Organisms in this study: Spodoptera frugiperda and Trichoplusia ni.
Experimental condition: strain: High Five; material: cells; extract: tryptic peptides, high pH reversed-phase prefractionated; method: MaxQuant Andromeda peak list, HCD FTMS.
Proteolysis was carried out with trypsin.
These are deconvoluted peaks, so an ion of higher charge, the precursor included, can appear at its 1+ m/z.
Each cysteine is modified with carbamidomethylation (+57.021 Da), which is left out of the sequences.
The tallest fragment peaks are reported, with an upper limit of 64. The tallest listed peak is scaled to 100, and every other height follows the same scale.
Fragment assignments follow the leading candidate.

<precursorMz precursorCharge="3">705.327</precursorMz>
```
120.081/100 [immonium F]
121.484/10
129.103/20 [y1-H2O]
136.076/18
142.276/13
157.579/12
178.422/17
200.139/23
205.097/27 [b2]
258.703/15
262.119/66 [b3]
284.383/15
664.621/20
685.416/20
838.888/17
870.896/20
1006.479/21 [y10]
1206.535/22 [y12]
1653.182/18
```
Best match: FGGLGDDFVAEGHFGGGM[Oxidation]LSK - tentative, 60%; else something else - tentative, 40%
Neutral mass: 2112.959 Da